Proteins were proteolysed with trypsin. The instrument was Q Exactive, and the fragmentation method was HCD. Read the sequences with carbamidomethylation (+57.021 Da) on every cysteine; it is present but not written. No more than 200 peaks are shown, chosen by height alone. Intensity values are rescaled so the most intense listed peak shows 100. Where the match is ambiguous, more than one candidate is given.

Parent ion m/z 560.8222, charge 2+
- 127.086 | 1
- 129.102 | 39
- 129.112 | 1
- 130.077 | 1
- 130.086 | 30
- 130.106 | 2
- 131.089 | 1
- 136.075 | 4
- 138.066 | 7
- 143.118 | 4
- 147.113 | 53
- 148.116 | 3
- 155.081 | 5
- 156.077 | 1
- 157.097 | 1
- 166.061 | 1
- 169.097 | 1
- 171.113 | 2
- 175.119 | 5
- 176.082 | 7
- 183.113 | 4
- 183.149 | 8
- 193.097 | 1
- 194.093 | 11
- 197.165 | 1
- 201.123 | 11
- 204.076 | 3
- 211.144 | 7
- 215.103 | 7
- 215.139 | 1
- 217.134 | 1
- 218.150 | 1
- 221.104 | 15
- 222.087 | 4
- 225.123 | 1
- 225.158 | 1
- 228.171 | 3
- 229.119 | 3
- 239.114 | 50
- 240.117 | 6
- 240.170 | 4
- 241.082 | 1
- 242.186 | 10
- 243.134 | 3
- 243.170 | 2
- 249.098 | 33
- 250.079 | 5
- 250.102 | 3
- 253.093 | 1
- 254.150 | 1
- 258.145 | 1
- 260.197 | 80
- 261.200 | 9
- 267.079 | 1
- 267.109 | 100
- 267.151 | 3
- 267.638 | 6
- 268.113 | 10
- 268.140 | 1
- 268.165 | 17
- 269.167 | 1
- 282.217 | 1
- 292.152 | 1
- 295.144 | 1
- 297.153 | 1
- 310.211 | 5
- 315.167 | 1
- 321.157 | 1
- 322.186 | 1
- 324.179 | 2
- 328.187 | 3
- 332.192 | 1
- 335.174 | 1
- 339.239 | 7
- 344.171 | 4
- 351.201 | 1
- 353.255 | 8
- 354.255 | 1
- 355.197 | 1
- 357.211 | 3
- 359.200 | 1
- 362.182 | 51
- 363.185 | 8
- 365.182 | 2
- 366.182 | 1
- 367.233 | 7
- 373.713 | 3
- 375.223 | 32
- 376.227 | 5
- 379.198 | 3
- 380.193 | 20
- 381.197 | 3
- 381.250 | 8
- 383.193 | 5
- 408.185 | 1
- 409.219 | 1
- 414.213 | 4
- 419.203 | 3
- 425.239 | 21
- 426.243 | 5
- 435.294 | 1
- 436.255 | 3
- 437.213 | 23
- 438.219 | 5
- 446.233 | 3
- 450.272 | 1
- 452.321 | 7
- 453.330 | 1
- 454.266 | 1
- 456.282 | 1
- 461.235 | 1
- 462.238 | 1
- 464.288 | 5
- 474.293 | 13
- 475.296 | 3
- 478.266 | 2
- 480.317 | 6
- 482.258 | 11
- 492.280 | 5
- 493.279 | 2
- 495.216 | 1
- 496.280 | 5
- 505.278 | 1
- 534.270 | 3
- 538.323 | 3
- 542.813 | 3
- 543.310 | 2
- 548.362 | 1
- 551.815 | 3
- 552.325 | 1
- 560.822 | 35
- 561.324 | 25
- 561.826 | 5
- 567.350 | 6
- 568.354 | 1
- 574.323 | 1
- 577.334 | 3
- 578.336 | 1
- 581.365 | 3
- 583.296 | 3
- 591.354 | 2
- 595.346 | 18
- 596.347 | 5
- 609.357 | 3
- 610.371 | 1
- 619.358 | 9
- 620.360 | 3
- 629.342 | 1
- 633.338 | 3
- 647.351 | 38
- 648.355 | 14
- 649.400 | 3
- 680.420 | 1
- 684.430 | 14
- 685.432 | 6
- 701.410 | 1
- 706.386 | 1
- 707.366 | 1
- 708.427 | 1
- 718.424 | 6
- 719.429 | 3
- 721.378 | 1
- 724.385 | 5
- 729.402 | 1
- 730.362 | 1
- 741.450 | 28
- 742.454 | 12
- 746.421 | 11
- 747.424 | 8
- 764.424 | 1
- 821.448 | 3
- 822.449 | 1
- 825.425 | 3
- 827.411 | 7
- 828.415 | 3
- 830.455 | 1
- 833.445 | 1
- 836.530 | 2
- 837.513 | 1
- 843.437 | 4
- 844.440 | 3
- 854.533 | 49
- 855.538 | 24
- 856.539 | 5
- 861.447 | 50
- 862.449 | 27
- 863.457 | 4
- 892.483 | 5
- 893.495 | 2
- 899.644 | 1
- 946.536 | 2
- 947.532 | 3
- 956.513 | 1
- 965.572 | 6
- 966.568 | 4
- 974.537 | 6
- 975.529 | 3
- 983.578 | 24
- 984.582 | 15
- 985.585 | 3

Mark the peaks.
147.113: y1 +K, 260.197: y2 +L, 375.223: y3 +D, 474.293: y4 +V, 684.430: y6 +PL, 741.450: y7 +G, 854.533: y8 +L, 983.578: y9 +E, 267.109: b2 +HE, 380.193: b3 +L, 437.213: b4 +G, 534.270: b5 +P, 267.638: b5^2, 647.351: b6 +L, 324.179: b6^2, 746.421: b7 +V, 373.713: b7^2, 861.447: b8 +D, 974.537: b9 +L, 129.102: y1-H2O, 130.086: y1-NH3, 242.186: y2-H2O, 243.170: y2-NH3, 357.211: y3-H2O, 456.282: y4-H2O, 836.530: y8-H2O, 837.513: y8-NH3, 965.572: y9-H2O, 249.098: b2-H2O, 362.182: b3-H2O, 419.203: b4-H2O, 629.342: b6-H2O, 843.437: b8-H2O, 956.513: b9-H2O, 239.114: a2, 409.219: a4, 619.358: a6, 718.424: a7, 946.536: a9, 551.815: parent-H2O^2, 560.822: parent^2, 127.086: int. GP-CO, 143.118: int. LG-CO, 155.081: int. GP, 171.113: int. LG, 183.149: int. PL-CO, 201.123: int. DL-CO, 211.144: int. PL, 215.103: int. VD, 215.139: int. EL-CO, 225.123: int. EL-H2O, 229.119: int. DL, 243.134: int. EL, 268.165: int. LGP, 310.211: int. PLV, 328.187: int. LVD, 367.233: int. GPLV, 381.250: int. LGPL, 425.239: int. PLVD, 538.323: int. PLVDL, 131.089: y1-NH3+i, 148.116: y1+i, 240.117: a2+i, 250.102: b2-H2O+i, 261.200: y2+i, 268.113: b2+i, 268.140: b5^2+i, 269.167: int. LGP+i, 363.185: b3-H2O+i, 376.227: y3+i, 381.197: b3+i, 426.243: int. PLVD+i, 438.219: b4+i, 475.296: y4+i, 561.324: parent^2+i, 561.826: parent^2+2i, 620.360: a6+i, 648.355: b6+i, 685.432: y6+i, 719.429: a7+i, 742.454: y7+i, 747.424: b7+i, 844.440: b8-H2O+i, 855.538: y8+i, 856.539: y8+2i, 862.449: b8+i, 863.457: b8+2i, 947.532: a9+i, 966.568: y9-H2O+i, 984.582: y9+i, 985.585: y9+2i

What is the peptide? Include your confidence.
HELGPLVDLK, probability 99%